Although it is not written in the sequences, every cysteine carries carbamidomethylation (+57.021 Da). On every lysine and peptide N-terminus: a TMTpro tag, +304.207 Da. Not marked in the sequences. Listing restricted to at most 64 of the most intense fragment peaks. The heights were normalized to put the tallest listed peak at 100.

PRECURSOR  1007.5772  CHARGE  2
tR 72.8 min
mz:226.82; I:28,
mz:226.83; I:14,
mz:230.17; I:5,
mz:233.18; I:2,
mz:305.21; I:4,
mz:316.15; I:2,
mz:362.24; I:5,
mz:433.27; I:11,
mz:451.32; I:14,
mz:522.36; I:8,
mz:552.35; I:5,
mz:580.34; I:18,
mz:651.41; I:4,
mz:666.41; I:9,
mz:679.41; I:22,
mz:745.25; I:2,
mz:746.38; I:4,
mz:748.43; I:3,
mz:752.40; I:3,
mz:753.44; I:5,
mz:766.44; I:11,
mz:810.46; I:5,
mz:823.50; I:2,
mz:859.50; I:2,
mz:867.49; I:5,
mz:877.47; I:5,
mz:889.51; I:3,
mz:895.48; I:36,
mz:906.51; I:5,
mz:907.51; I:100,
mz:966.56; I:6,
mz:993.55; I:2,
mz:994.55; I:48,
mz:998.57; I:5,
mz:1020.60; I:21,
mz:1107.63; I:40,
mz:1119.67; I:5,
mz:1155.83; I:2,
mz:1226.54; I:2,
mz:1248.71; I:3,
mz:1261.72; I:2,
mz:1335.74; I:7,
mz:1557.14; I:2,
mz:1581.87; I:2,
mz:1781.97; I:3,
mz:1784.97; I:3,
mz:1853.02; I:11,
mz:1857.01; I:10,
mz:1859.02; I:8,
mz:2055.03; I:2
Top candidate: GAFVSEVLPGSGSAK
ID confidence: 0.99
Precursor error: +0.3 ppm
Intensity explained: 79%
Bonds covered: 13 of 14
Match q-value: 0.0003
Neutral mass: 2013.140 Da
Assignments: 451.32 y(1) +K | 522.36 y(2) +A | 666.41 y(4) +GS | 753.44 y(5) +S | 810.46 y(6) +G | 907.51 y(7) +P | 1020.60 y(8) +L | 1119.67 y(9) +V | 1248.71 y(10) +E | 1335.74 y(11) +S | 1581.87 y(13) +FV | 362.24 b(1) +G | 433.27 b(2) +A | 580.34 b(3) +F | 679.41 b(4) +V | 766.44 b(5) +S | 895.48 b(6) +E | 994.55 b(7) +V | 1107.63 b(8) +L | 889.51 y(7)-H2O | 748.43 b(5)-H2O | 877.47 b(6)-H2O | 552.35 a(3) | 651.41 a(4) | 867.49 a(6) | 966.56 a(7) | 998.57 parent-H2O 2+ | 316.15 internal-VSE | 305.21 tag ion

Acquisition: Digestion was done with trypsin. Instrument: Orbitrap Fusion Lumos.